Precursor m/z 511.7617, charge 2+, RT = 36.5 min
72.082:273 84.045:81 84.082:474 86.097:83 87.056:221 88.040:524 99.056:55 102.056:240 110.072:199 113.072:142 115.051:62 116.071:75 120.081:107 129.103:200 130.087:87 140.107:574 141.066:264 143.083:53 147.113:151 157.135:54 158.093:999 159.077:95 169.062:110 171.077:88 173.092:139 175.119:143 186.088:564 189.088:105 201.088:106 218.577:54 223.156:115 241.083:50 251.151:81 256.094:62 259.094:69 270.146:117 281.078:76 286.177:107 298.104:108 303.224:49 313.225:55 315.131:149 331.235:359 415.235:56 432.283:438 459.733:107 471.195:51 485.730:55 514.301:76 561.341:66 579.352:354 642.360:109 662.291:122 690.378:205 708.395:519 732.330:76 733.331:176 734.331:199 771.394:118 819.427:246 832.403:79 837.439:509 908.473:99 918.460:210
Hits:
1. NAEEFTK[+56.0262]K (prob. 90%)
Modifications: propionylation on K7; Elemental formula: C45H71N11O16; Error: +0.8 ppm; Measured neutral mass: 1021.509 Da
Identified fragments: [(84.045, "imm E-H2O"), (84.082, "imm K-NH3"), (87.056, "a1"), (102.056, "imm E"), (120.081, "imm F"), (129.103, "y1-H2O"), (130.087, "y1-NH3"), (147.113, "y1"), (158.093, "a2"), (169.062, "b2-NH3"), (173.092, "int. AE-CO"), (186.088, "b2"), (201.088, "int. AE"), (241.083, "int. EE-H2O"), (259.094, "int. EE"), (286.177, "int. TK[+56.0262]"), (298.104, "b3-NH3"), (313.225, "y2-H2O"), (315.131, "b3"), (331.235, "y2"), (432.283, "y3"), (561.341, "y4-H2O"), (579.352, "y4"), (690.378, "y5-H2O"), (708.395, "y5"), (819.427, "y6-H2O"), (837.439, "y6"), (908.473, "y7")]

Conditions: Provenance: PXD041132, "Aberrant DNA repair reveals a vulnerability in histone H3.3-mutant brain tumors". The sample was taken from Homo sapiens. The sample: strain: U2OS; material: cells (histone gel bands from total extract). enzyme=trypsin. Recorded with HCD fragmentation (instrument: Q Exactive HF).